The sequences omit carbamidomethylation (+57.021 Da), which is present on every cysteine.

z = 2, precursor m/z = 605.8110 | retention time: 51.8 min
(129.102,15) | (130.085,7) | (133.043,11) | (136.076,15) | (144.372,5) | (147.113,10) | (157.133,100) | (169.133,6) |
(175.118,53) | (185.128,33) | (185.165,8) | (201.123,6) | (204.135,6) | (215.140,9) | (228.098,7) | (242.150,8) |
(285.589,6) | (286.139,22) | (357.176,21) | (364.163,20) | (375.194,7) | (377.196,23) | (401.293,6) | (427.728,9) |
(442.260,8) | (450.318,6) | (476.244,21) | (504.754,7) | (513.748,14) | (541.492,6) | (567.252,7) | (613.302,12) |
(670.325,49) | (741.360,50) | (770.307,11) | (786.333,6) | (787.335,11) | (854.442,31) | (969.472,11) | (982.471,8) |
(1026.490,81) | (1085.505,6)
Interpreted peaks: y1 +R 175.118, y3 +AE 375.194, y4 +T 476.244, y5 +H 613.302, y6 +G 670.325, y7 +A 741.360, y8 +L 854.442, y8²⁺ 427.728, y9 +D 969.472, y10 +G 1026.490, y10²⁺ 513.748, b2 +AI 185.128, b3 +G 242.150, b4 +D 357.176, a2 157.133, internal-IGD 286.139
Likeliest peptide: AIGDLAGHTAER
Certainty: very strong, 99%
Modified residues: none | Monoisotopic mass: 1209.6102 Da | Error: -2.3 ppm | Intensity explained: 69% | Bond coverage: 9 of 11 | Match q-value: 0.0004 | Source protein: N-acyl-D-amino-acid deacylase (Rmet_5093, Q1LD24) | Measured neutral mass: 1209.607 Da | Specificity: one end was not made by the enzyme | Stretches of unproven order: A1-I2, A10-E11

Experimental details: The origin of the sample is Cupriavidus metallidurans CH34. The sample: medium: Tris-buffered mineral salt medium with sodium gluconate. Peptides were generated by digestion with trypsin. Spectra were acquired by HCD fragmentation; the instrument was Orbitrap Exploris 480.